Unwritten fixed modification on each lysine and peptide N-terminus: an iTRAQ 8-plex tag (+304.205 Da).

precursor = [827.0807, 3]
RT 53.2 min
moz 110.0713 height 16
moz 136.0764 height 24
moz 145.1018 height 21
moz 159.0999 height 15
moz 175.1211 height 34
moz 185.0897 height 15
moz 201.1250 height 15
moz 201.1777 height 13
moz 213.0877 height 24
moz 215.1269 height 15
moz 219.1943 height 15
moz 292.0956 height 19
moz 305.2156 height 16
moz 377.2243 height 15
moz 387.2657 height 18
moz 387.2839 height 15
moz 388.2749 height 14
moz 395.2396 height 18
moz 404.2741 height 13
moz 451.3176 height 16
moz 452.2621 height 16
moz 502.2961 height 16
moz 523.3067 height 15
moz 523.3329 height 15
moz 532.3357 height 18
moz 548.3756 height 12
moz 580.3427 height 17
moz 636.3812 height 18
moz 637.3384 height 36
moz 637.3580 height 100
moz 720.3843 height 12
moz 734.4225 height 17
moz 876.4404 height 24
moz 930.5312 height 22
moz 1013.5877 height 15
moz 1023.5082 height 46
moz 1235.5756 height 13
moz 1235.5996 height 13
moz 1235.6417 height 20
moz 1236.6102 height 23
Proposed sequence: FANPPVTVNPDFGSVMDVLR
Confidence: strong
PTMs: only the fixed ones; Calculated mass: 2478.2884 Da; Precursor error: -27.5 ppm; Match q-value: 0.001; Neutral mass: 2478.220 Da; Order not shown by the fragments: F1-N3, P5-V6, T7-N9, P10-M16, V18-L19
Labelled peaks:
637.3580: b3
175.1211: y1
930.5312: b6
387.2657: y3
734.4225: b4
502.2961: y4
1235.5996: y11

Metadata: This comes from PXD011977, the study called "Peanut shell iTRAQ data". In terms of species, the sample is from Arachis hypogaea. The sample: run type: fraction series; material: shell; extract: high-pH reversed-phase peptide fraction; itraq channels: mixed treatment conditions. The digestion used trypsin. Spectrometer: TripleTOF 5600.